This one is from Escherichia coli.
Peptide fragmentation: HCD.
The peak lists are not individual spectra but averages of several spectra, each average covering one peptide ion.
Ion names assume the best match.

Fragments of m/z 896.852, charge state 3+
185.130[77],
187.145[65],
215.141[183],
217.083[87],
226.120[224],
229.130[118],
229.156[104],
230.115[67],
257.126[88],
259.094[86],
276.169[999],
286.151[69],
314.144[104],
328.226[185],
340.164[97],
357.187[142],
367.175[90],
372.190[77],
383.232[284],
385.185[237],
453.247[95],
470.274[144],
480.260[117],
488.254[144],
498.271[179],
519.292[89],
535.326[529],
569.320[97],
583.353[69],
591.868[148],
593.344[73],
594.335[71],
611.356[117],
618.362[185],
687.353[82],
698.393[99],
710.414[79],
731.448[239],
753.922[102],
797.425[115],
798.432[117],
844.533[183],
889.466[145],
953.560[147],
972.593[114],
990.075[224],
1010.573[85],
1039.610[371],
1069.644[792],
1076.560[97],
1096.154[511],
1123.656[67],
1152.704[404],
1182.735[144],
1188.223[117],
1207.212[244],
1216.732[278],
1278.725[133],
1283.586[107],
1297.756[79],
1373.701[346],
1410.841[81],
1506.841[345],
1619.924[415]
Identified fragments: y2 (276.169) | y4 (519.292) | y5 (618.362) | y6 (731.448) | y7 (844.533) | y8 (972.593) | y9 (1069.644) | y9^2 (535.326) | y10 (1182.735) | y10^2 (591.868) | y11 (1297.756) | y12 (1410.841) | y17^2 (990.075) | y18^2 (1039.610) | y19^2 (1096.154) | y20^2 (1152.704) | y21^2 (1188.223) | y22^2 (1216.732) | b4 (257.126) | b6 (385.185) | b7 (498.271) | b8 (611.356) | b11 (953.560) | b14 (1278.725) | b16 (1506.841) | b16^2 (753.922) | b17 (1619.924) | b24^2 (1207.212) | y10-NH3^2 (583.353) | b6-H2O (367.175) | b7-H2O (480.260) | b8-H2O (593.344) | a4 (229.130) | a6 (357.187) | a7 (470.274) | int(AL) (185.130) | int(DT) (217.083) | int(PQ) (226.120)
Matches:
#1 AGGAGALLVSRPLDIDLPQLIVKDTR (0.99)
Mods: none
Elemental formula: C119H206N34O36
Theoretical neutral mass: 2687.5334 Da
Protein match: UDP-N-acetylmuramoyl-tripeptide--D-alanyl-D-alanine ligase (murF, P11880)
Protein positions: 59-84
Order not fixed by the main ion series: A1-A4, S10-R11, P12-D14, K23-D24, T25-R26